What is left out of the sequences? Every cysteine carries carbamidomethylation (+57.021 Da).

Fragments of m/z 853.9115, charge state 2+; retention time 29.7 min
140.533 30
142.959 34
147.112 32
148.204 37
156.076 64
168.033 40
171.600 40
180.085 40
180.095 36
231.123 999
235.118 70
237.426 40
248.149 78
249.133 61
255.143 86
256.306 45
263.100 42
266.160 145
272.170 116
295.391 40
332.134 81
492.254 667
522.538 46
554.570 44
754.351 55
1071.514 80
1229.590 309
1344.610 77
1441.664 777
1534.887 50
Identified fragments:
235.12,int HP
248.15,b2-18
249.13,b2-17
255.14,y2-17
263.10,int FD
266.16,b2
272.17,y2
492.25,y4
754.35,y6
1071.51,y9
1229.59,y11
1344.61,y12
1441.66,y13
Suggested sequence: KHPDSAGFLFDGYPR
Reliability: 99%
Other possibilities: nothing close
Mods: none | Elemental formula: C79H111N21O22 | Calculated mass: 1705.8213 Da | Share of listed intensity explained: 60% | Cleavages seen: 7 of 14 | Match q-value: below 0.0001 | Protein match: Adenylate kinase (adk, A5FMV7) | Observed mass: 1705.808 Da | Stretches of unproven order: K1-H2, S5-A6, G7-L9, F10-D11, G12-Y13, P14-R15

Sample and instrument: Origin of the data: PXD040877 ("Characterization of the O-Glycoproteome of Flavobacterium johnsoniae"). Sample from Flavobacterium johnsoniae UW101. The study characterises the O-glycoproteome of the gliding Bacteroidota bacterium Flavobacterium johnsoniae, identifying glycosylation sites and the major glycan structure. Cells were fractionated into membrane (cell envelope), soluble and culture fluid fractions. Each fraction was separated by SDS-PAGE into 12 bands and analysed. Recorded for this sample: strain: UW101; material: soluble fraction; extract: SDS-PAGE gel bands, trypsin digest. The digest was prepared with trypsin. MS/MS acquired on Orbitrap Fusion Lumos.